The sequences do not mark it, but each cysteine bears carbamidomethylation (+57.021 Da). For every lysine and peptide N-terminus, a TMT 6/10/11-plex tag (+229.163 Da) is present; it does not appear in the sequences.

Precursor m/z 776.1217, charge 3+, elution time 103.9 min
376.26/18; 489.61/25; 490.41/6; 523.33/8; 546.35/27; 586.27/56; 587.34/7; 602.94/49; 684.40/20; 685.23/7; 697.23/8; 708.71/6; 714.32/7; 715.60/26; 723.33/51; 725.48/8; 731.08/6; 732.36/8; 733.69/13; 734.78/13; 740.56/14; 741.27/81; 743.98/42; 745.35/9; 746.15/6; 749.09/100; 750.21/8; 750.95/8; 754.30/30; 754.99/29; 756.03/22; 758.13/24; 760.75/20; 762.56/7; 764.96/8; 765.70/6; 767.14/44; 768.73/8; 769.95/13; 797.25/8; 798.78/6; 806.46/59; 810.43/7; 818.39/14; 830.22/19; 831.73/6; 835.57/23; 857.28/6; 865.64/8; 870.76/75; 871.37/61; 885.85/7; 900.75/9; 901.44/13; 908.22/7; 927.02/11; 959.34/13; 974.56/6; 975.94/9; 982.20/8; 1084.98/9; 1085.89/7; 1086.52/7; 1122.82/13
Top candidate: YKVEILYEDEPLK, 0.99
Mods: only the fixed ones | Calculated mass: 2325.3440 Da | Bond coverage: 7 of 12 | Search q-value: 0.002 | From protein: Polycomb group RING finger protein 2 (Pcgf2, P23798) | Taxon: Mus musculus | Observed mass: 2325.343 Da
Identified fragments: 376.26 [y1 +K], 586.27 [y3 +PL], 715.60 [y4 +E], 546.35 [b5++], 602.94 [b6++ +L], 684.40 [b7++ +Y], 749.09 [b8++ +E], 806.46 [b9++ +D], 870.76 [b10++ +E], 975.94 [b12++ +PL], 959.34 [y6 or y12-NH3++], 587.34 [y3 isotope]

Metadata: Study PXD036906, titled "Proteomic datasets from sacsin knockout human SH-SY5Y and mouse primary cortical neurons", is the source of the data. The biological source of the sample is Mus musculus. Protein digestion was performed with trypsin. Precursor fragmentation: CID. Fragment masses are of low resolution, good to about 0.5 m/z.